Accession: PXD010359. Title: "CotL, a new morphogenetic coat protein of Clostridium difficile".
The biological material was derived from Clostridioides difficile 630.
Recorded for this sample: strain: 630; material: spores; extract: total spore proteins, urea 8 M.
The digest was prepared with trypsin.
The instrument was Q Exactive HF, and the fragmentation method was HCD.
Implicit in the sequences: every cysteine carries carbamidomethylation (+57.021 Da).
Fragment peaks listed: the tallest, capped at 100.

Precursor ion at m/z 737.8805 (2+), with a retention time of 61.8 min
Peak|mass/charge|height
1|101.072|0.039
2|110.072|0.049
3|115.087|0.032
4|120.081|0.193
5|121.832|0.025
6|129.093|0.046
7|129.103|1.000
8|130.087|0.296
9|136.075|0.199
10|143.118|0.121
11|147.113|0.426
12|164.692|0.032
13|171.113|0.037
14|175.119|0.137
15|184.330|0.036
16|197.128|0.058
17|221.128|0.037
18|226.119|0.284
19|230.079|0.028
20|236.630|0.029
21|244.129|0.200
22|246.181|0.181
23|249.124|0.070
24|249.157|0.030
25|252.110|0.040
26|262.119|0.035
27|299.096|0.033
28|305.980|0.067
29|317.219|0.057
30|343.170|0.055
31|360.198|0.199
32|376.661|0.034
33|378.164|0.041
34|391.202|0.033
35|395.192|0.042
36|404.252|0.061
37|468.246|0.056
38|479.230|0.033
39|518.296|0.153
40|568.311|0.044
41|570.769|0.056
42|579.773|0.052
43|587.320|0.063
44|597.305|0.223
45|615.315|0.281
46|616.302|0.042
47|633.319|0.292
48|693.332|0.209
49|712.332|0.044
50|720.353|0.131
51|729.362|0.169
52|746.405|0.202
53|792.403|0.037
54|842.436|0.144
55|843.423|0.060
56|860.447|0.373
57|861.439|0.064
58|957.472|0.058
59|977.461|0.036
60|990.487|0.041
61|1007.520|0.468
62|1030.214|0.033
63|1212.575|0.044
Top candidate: [-17.0265]-QIDKFNIDNSAVK (99%)
Modified residues: cyclisation to pyroglutamate on the N-terminus | Molecular formula: C65H103N17O22 | Mass error: +0.1 ppm | Intensity explained: 73% | Cleavages seen: 10 of 12 | From protein: Cyclopropane-fatty-acyl-phospholipid synthase (cfa, Q18CS1) | Residues: 85-97 | Organism: Clostridioides difficile
Identified fragments:
| m/z | ion |
|---|---|
| 129.103 | y1-H2O |
| 1007.520 | y9 |
| 147.113 | y1 |
| 860.447 | y8 |
| 130.087 | y1-NH3 |
| 633.319 | y6 |
| 615.315 | b5 |
| 597.305 | b5-H2O |
| 746.405 | y7 |
| 244.129 | DK internal |
| 120.081 | immonium F |
| 246.181 | y2 |
| 729.362 | b6 |
| 518.296 | y5 |
| 842.436 | b7 |
| 143.118 | AV-CO internal |
| 587.320 | a5 |
| 404.252 | y4 |
| 843.423 | y8-NH3 |
| 957.472 | b8 |
| 197.128 | a2 |
| 317.219 | y3 |
| 570.769 | b10-H2O 2+ |
| 468.246 | b4 |
| 579.773 | b10 2+ |
| 568.311 | y10 2+ |
| 712.332 | b6-NH3 |
| 616.302 | y6-NH3 |
| 990.487 | y9-NH3 |
| 101.072 | immonium Q |
| 171.113 | AV internal |
| 262.119 | FN internal |
| 391.202 | DKF internal |
| 230.079 | DN internal |